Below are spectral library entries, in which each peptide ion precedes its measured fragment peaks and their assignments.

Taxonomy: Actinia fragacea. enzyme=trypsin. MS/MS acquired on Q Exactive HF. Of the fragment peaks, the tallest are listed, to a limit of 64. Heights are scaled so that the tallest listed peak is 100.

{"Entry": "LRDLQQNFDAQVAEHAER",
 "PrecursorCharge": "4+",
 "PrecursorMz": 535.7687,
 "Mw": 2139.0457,
 "mz": [101.071, 110.071, 120.081, 129.066, 129.102, 133.043, 133.061, 136.076, 147.076, 147.113, 159.076, 175.119, 187.071, 200.103, 201.123, 210.069, 226.082, 234.123, 235.107, 235.657, 240.098, 243.108, 249.123, 253.165, 258.168, 263.102, 263.138, 304.161, 313.684, 315.129, 356.672, 375.198, 385.218, 401.696, 406.206, 419.137, 461.230, 461.722, 470.307, 471.290, 488.735, 498.302, 505.753, 512.256, 515.329, 552.263, 563.267, 598.366, 608.806, 626.360, 634.354, 636.801, 641.299, 712.335, 754.420, 794.388, 799.467, 802.385, 811.404, 826.497, 868.464, 939.465, 1010.502, 1125.522],
 "RelativeIntensity": [54, 15, 77, 13, 34, 15, 9, 25, 8, 16, 14, 23, 12, 23, 12, 9, 9, 10, 11, 17, 9, 10, 15, 11, 11, 16, 12, 9, 22, 19, 9, 20, 37, 34, 21, 16, 15, 22, 14, 28, 9, 53, 25, 42, 34, 9, 30, 14, 9, 73, 12, 18, 32, 100, 21, 10, 9, 27, 60, 9, 19, 12, 15, 9],
 "ion": ["immonium Q", "immonium H", "immonium F", "", "", "", "", "", "", "", "DA-CO internal", "y1", "DA internal", "AQ internal", "", "", "", "", "FD-CO internal", "", "", "QN internal", "", "b2-NH3", "", "FD internal", "", "y2", "b5^2", "DAQ internal", "y6^2", "y3", "b3", "", "y7^2", "", "y8-H2O^2", "y8-NH3^2", "a4", "", "", "b4", "y9^2", "y4", "", "", "y10^2", "a5", "", "b5", "", "y11^2", "y5", "y6", "b6", "", "", "", "y7", "", "b7", "y8", "y9", "y10"]}
Probability: 99%

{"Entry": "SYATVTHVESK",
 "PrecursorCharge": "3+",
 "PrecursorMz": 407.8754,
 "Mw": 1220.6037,
 "mz": [101.071, 102.055, 105.066, 110.071, 120.081, 129.102, 130.086, 133.043, 136.075, 145.097, 147.112, 173.091, 173.128, 175.119, 178.086, 185.164, 197.128, 201.123, 210.137, 213.159, 215.139, 223.107, 226.118, 226.154, 228.134, 229.093, 234.144, 239.113, 244.165, 246.181, 248.069, 249.098, 251.102, 256.128, 267.109, 300.157, 331.196, 338.181, 343.135, 350.684, 360.225, 378.140, 396.149, 424.733, 428.249, 443.223, 450.742, 456.218, 469.276, 515.281, 545.271, 568.343, 573.336, 586.318, 587.353, 599.314, 601.338, 603.344, 661.292, 684.363, 700.362, 701.394, 711.401, 799.427],
 "RelativeIntensity": [9, 7, 15, 46, 20, 54, 35, 7, 45, 8, 45, 12, 19, 10, 11, 26, 16, 18, 9, 7, 19, 100, 9, 7, 9, 8, 20, 7, 25, 7, 27, 10, 10, 13, 10, 7, 7, 9, 8, 9, 7, 13, 11, 7, 21, 9, 7, 7, 45, 16, 8, 17, 11, 10, 12, 13, 8, 30, 7, 8, 18, 36, 28, 10],
 "ion": ["", "immonium E", "", "immonium H", "", "y1-H2O", "y1-NH3", "", "immonium Y", "", "y1", "y3-H2O^2", "", "", "", "", "", "", "", "", "", "a2", "", "", "", "", "y2", "", "", "", "", "", "b2", "", "", "y5^2", "", "VTH internal", "", "y6^2", "", "", "", "", "", "", "y8^2", "", "", "", "", "", "", "", "", "y5", "", "", "", "", "y6", "", "", "y7"]}
Probability: 99%

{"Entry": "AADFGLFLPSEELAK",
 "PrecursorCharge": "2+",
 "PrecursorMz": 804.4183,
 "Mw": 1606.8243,
 "mz": [100.105, 101.580, 103.231, 120.080, 123.481, 129.102, 131.767, 159.769, 172.821, 176.054, 200.102, 201.086, 210.069, 210.081, 212.102, 219.539, 242.149, 245.127, 258.107, 281.539, 318.178, 320.122, 325.185, 331.232, 373.148, 398.713, 412.754, 443.175, 453.242, 462.195, 523.317, 530.255, 542.288, 556.259, 575.278, 623.110, 676.344, 720.964, 773.400, 886.483, 953.532, 995.489, 1033.550, 1066.617, 1107.573, 1108.569, 1203.648, 1307.302, 1332.607, 1352.655],
 "RelativeIntensity": [7, 8, 9, 24, 8, 11, 9, 8, 7, 8, 10, 17, 16, 27, 29, 8, 8, 10, 37, 7, 14, 19, 14, 9, 10, 8, 10, 21, 11, 15, 9, 16, 18, 13, 14, 9, 10, 8, 100, 40, 11, 13, 59, 9, 8, 10, 42, 8, 8, 8],
 "ion": ["", "", "", "immonium F", "", "y1-H2O", "", "", "", "", "", "", "", "", "", "", "", "", "b3", "", "FGL internal", "DFG internal", "", "y3", "", "", "", "PSEE internal", "", "b5", "", "", "", "PSEEL internal", "b6", "", "y6", "", "y7", "y8", "", "", "y9", "", "", "", "y11", "", "", ""]}
Probability: 99%

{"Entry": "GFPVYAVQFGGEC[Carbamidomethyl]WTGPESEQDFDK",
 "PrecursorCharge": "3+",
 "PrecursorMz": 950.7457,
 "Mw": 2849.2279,
 "mz": [101.071, 120.080, 127.086, 129.102, 130.064, 130.086, 133.042, 136.075, 147.112, 155.080, 159.091, 159.098, 169.133, 177.101, 197.127, 199.107, 205.095, 227.101, 262.138, 284.122, 302.148, 303.792, 360.189, 373.220, 401.216, 409.205, 431.225, 448.161, 462.230, 519.215, 524.232, 530.293, 536.283, 538.727, 547.732, 552.246, 564.277, 576.241, 607.320, 635.314, 652.290, 658.350, 662.221, 686.256, 706.385, 734.381, 781.331, 797.414, 862.442, 864.970, 865.474, 868.362, 948.354, 997.390, 1049.915, 1094.456, 1122.575, 1151.479, 1203.676, 1252.526, 1412.620, 1416.742, 1438.590, 1439.599],
 "RelativeIntensity": [8, 17, 11, 9, 36, 9, 8, 8, 13, 9, 69, 6, 33, 14, 21, 9, 6, 11, 13, 11, 30, 7, 13, 10, 7, 16, 24, 8, 7, 7, 17, 9, 7, 9, 41, 6, 11, 9, 8, 20, 15, 13, 7, 11, 8, 15, 10, 9, 7, 9, 10, 46, 10, 7, 7, 61, 18, 100, 21, 56, 9, 6, 8, 10],
 "ion": ["immonium Q", "immonium F", "GP-CO internal", "y1-H2O", "", "y1-NH3", "immonium C(cam)", "immonium Y", "y1", "GP internal", "immonium W", "", "PV-CO internal", "a2", "PV internal", "PE-CO internal", "b2", "PE internal", "y2", "GPE internal", "b3", "", "PVY internal", "a4", "b4", "y3", "PVYA internal", "C[Carbamidomethyl]WT internal", "YAVQ internal", "", "y4", "PVYAV internal", "a5", "y9-H2O^2", "y9^2", "", "b5", "y10^2", "a6", "b6", "y5", "PVYAVQ internal", "", "PESEQD internal", "a7", "b7", "y6", "", "b8", "", "", "y7", "", "", "y18-H2O^2", "y9", "", "y10", "", "y11", "b13", "", "y12", "y12 13C"]}
Probability: 99%